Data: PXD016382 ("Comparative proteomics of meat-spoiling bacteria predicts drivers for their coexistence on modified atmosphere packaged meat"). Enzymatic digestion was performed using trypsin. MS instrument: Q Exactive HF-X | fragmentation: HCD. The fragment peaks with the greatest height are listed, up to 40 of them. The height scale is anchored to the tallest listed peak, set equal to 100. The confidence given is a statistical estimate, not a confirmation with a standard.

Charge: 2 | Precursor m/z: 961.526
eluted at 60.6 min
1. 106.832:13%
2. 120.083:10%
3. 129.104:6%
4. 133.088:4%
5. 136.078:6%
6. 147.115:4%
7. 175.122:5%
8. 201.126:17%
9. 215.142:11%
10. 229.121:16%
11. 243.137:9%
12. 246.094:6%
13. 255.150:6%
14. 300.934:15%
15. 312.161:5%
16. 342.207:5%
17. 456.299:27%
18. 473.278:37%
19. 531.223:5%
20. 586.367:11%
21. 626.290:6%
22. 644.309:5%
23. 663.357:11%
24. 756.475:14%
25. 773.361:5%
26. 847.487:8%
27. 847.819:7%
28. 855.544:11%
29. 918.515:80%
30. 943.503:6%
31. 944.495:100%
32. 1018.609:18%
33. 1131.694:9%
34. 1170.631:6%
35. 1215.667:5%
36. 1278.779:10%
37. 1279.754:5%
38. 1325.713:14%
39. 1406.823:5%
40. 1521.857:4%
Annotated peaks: y1 (147.115), y4 (473.278), y5 (586.367), y7 (756.475), y8 (855.544), y9 (1018.609), y10 (1131.694), y13 (1406.823), y14 (1521.857), b2 (243.137), y1-H2O (129.104), b3-H2O (312.161), b7-H2O (626.290), b8-H2O (773.361), a2 (215.142), immonium F (120.083), immonium Y (136.078)
Possible peptides:
1) EISADGAFIYVGILPQTK: fairly high, 90%
Modified residues: none
Theoretical neutral mass: 1921.0197 Da
Intensity explained: 31%
Cleavages seen: 10 of 17
Species: Carnobacterium maltaromaticum